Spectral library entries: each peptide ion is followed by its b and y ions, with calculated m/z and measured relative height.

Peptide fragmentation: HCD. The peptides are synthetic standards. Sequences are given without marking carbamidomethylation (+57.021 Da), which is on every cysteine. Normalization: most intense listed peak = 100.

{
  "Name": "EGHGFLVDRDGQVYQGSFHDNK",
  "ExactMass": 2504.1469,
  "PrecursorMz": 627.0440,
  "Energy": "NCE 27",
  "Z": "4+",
  "masses": [147.113, 261.156, 324.130, 376.183, 381.152, 402.685, 466.715, 513.242, 548.246, 563.767, 641.304, 656.307, 660.310, 705.842, 728.015, 740.373, 747.342, 749.007, 787.373, 804.363, 851.403, 932.422, 1095.485],
  "heights": [8, 40, 12, 8, 4, 12, 4, 16, 8, 8, 8, 92, 16, 100, 12, 4, 16, 28, 32, 72, 4, 24, 8],
  "ion": ["y1", "y2", "b3", "y3", "b4", "y7(2+)", "y8(2+)", "y4", "y9(2+)", "b10(2+)", "b6", "b12(2+)", "y5", "b13(2+)", "y19(3+)", "b7", "y6", "b20(3+)", "b14(2+)", "y7", "b15(2+)", "y8", "y9"]
}

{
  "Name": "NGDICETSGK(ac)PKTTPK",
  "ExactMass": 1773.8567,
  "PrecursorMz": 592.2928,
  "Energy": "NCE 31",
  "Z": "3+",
  "masses": [147.113, 172.072, 244.166, 287.099, 336.208, 345.213, 400.183, 421.261, 446.261, 449.771, 493.287, 543.811, 608.333, 671.409, 688.348, 744.890, 802.403, 830.914, 841.514, 898.536, 985.568, 1086.615, 1215.658],
  "heights": [4, 30, 23, 39, 3, 4, 5, 2, 4, 7, 14, 31, 34, 43, 100, 28, 14, 12, 4, 12, 16, 22, 9],
  "ion": ["y1", "b2", "y2", "b3", "y6(2+)", "y3", "b4", "y7(2+)", "y4", "y8(2+)", "y9(2+)", "y10(2+)", "y11(2+)", "y6", "y12(2+)", "y13(2+)", "y14(2+)", "y15(2+)", "y7", "y8", "y9", "y10", "y11"]
}

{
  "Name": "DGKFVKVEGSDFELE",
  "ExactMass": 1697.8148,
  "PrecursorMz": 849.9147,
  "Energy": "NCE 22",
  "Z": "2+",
  "masses": [148.060, 261.145, 301.151, 390.187, 448.219, 537.255, 547.287, 581.791, 652.282, 655.325, 675.382, 719.846, 763.891, 774.451, 776.388, 792.401, 796.336, 903.493, 925.379, 960.515, 1024.447, 1047.547, 1152.542, 1162.574, 1251.610, 1309.642, 1398.679, 1438.685],
  "heights": [7, 33, 7, 6, 10, 6, 26, 3, 1, 7, 7, 98, 4, 14, 100, 19, 8, 13, 7, 3, 4, 4, 7, 7, 5, 5, 6, 13],
  "ion": ["y1", "y2", "b3", "y3", "b4", "y4", "b5", "b11(2+)", "y5", "b12(2+)", "b6", "b13(2+)", "y13(2+)", "b7", "b14(2+)", "y14(2+)", "y7", "b8", "y8", "b9", "y9", "b10", "y10", "b11", "y11", "b12", "y12", "b13"]
}